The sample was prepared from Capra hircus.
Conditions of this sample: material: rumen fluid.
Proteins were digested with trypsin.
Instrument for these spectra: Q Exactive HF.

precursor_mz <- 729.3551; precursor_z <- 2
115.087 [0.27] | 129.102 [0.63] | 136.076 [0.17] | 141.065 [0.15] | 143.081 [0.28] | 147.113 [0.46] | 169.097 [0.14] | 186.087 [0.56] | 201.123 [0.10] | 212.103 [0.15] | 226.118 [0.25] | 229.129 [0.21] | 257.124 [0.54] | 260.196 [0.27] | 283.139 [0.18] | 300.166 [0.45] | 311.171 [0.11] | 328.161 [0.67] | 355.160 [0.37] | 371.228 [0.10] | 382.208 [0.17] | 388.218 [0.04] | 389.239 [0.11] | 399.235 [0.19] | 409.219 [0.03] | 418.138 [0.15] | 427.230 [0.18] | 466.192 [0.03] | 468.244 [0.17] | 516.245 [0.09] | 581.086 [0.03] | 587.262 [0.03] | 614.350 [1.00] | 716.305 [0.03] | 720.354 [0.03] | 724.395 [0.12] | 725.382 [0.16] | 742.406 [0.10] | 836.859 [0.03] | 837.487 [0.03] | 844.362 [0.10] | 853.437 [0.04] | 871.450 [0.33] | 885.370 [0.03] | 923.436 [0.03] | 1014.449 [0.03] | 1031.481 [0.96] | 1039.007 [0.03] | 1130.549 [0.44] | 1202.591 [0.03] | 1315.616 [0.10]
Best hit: AAGGAVC(+57.02)EQPQEIK
How sure: 0.99
Close rivals: none found
Mods: carbamidomethylation on C7
Elemental formula: C60H100N18O22S
Intensity explained: 86%
Order taken from the database: P10-Q11
Fragment matches:
a2	115.087
y1-H2O	129.102
b2	143.081
y1	147.113
int(AGG)	186.087
int(QP)	226.118
a4	229.129
b4	257.124
y2	260.196
a5	300.166
b5	328.161
int(EQP)	355.160
y3-H2O	371.228
y3	389.239
a6	399.235
b6-H2O	409.219
int(C(+57.02)EQ)	418.138
b6	427.230
int(PQEI)	468.244
y8(2+)	516.245
b7	587.262
y5	614.350
b8	716.305
precursor-H2O(2+)	720.354
y6-H2O	724.395
y6-NH3	725.382
y6	742.406
b9	844.362
y7-H2O	853.437
y7	871.450
y8-NH3	1014.449
y8	1031.481
y9	1130.549